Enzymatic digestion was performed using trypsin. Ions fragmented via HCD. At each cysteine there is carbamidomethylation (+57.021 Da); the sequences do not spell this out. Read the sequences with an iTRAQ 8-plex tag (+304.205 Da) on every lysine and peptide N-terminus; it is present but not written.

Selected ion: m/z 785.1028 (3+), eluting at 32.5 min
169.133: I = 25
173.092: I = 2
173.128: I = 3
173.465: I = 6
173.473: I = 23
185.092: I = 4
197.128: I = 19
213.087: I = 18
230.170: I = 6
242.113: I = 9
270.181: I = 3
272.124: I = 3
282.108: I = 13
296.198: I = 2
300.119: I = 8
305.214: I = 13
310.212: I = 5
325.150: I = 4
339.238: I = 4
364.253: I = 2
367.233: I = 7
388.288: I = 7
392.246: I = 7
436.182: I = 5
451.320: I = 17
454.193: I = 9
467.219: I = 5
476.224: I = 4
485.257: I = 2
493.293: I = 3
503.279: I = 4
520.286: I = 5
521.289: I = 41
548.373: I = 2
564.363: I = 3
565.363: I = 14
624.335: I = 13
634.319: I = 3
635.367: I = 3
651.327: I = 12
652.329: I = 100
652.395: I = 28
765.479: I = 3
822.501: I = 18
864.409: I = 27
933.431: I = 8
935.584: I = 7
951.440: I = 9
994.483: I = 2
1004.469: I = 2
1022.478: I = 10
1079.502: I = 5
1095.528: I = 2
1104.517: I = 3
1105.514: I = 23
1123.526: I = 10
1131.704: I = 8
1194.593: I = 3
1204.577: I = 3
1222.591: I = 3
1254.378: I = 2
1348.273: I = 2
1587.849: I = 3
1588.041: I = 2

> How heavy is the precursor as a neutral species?
Neutral mass = 3 × (m/z − 1.00728) = 2352.287 Da.

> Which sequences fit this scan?
SEMPDSATVPVLGLSNK
Match probability: 99%

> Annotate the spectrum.
169.133 (internal-VP-CO) | 173.092 (internal-AT) | 185.092 (internal-PD-CO) | 197.128 (internal-VP) | 213.087 (internal-PD) | 270.181 (internal-VLG) | 282.108 (internal-PDS-H2O) | 296.198 (internal-VPV) | 300.119 (internal-PDS) | 305.214 (cleaved tag) | 310.212 (internal-PVL) | 364.253 (a1) | 367.233 (internal-PVLG) | 392.246 (b1) | 451.320 (y1) | 493.293 (a2) | 503.279 (b2-H2O) | 521.289 (b2) | 565.363 (y2) | 624.335 (a3) | 634.319 (b3-H2O) | 635.367 (y3-NH3) | 652.329 (b3) | 652.395 (y3) | 765.479 (y4) | 822.501 (y5) | 864.409 (b5) | 933.431 (b6-H2O) | 935.584 (y6) | 951.440 (b6) | 994.483 (a7) | 1004.469 (b7-H2O) | 1022.478 (b7) | 1095.528 (a8) | 1105.514 (b8-H2O) | 1123.526 (b8) | 1131.704 (y8) | 1194.593 (a9) | 1204.577 (b9-H2O) | 1222.591 (b9)

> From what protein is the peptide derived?
Elongator complex protein 2 (ELP2, P42935), residues 487 to 503.